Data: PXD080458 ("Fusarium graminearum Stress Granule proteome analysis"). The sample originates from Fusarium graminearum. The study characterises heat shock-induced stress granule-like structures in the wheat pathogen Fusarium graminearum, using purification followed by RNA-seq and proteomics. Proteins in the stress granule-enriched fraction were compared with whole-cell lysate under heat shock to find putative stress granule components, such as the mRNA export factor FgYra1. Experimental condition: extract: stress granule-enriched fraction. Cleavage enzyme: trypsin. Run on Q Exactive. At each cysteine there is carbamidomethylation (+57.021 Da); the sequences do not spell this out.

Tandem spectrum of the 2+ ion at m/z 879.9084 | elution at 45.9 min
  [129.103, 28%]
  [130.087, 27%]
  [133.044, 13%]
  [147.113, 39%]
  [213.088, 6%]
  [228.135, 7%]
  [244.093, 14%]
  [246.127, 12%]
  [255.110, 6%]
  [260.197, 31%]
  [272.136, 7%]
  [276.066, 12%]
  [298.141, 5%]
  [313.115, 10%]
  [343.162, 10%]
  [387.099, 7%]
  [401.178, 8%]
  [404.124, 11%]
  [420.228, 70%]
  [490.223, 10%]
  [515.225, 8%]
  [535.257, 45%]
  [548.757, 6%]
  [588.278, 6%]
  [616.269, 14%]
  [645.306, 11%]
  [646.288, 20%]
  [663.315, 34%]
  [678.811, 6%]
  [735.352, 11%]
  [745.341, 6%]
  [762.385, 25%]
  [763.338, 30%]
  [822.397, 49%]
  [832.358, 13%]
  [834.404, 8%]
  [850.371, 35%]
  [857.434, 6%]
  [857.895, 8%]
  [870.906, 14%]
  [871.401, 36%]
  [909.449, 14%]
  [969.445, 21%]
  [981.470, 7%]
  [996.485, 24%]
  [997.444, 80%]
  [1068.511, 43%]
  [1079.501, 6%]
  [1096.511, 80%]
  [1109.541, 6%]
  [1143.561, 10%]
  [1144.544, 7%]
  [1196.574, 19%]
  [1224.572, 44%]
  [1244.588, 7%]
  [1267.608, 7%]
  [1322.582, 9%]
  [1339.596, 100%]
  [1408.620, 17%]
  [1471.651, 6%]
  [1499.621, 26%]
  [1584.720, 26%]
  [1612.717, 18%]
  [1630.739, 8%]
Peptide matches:
* DRENTFSFVQDCLK	confident, 99%
Calculated monoisotopic mass: 1757.8043 Da
Precursor error: -1.2 ppm
Share of listed intensity explained: 88%
Backbone bonds with an ion: 13 of 13
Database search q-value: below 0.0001
Observed mass: 1757.802 Da
Matched peaks: 129.10 = y1-H2O, 130.09 = y1-NH3, 133.04 = C(cam) immonium, 147.11 = y1, 228.14 = int VQ, 244.09 = int EN, 255.11 = b2-NH3, 260.20 = y2, 272.14 = b2, 276.07 = int DC, 343.16 = int VQD, 401.18 = b3, 404.12 = int QDC, 420.23 = y3, 490.22 = b8-H2O²⁺, 515.23 = b4, 535.26 = y4, 548.76 = b9²⁺, 588.28 = a5, 616.27 = b5, 645.31 = y5-H2O, 646.29 = y5-NH3, 663.32 = y5, 762.39 = y6, 763.34 = b6, 822.40 = y13²⁺, 832.36 = b7-H2O, 850.37 = b7, 870.91 = parent-H2O²⁺, 871.40 = parent-NH3²⁺, 909.45 = y7, 969.45 = a8, 996.49 = y8, 997.44 = b8, 1068.51 = a9, 1096.51 = b9, 1143.56 = y9, 1196.57 = a10, 1224.57 = b10, 1244.59 = y10, 1322.58 = b11-NH3, 1339.60 = b11, 1499.62 = b12, 1584.72 = a13, 1612.72 = b13